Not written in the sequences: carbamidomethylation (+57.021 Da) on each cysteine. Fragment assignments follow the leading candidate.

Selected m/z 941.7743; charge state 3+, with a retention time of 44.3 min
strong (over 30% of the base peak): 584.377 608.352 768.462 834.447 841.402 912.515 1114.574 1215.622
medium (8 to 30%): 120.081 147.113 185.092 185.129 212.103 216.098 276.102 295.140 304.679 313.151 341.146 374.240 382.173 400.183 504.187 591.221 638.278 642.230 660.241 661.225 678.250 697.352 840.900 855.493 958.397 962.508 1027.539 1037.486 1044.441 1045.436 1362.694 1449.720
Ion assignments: y1 +K = 147.113; y4 +GGI = 374.240; y6 +PL = 584.377; y8 +PS = 768.462; y9 +S = 855.493; y10 +G = 912.515; y11 +D = 1027.539; y12 +S = 1114.574; y13 +T = 1215.622; y14 +F = 1362.694; y15 +S = 1449.720; b2 +M(ox)Q = 276.102; b4 +NN = 504.187; b5 +S = 591.221; b6 +S = 678.250; b2-64 = 212.103; b6-18 = 660.241; b6-17 = 661.225; b9-17 = 958.397; b10-18 = 1044.441; int SP = 185.092; int NT = 216.098; int PNT-18 = 295.140; int PNT = 313.151; int SPNT = 400.183; imm F = 120.081; b10-18 M+1 = 1045.436
Interpretation: M(ox)QNNSSPSISPNTSFTSDGSPSPLGGIK - secure
Formula: C117H187N33O46S; Explained intensity: 62%; Bond coverage: 15 of 27; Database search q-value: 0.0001; Protein: 5'-3' exoribonuclease 2 (XRN2, Q9H0D6); Position in protein: 466-493; Neutral mass: 2822.301 Da; Residues the ladder does not order: M1-Q2, P7-T13, P21-S22, P23-L24, G25-I27

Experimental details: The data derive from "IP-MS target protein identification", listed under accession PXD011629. Monoclonal antibodies were used to immunoprecipitate their target proteins from cell culture extracts, maize or zebrafish tissue lysates. The specific bands, identified by comparison with a negative antibody control on SDS-PAGE and Western blot, were excised and analysed by LC-MS/MS to identify the antigen. Recorded for this sample: material: SDS-PAGE gel band of immunoprecipitate; treatment: immunoprecipitation with monoclonal antibody; extract: antibody pull-down, in-gel digest. Digestion of the proteins employed trypsin. Fragment ions were generated by HCD.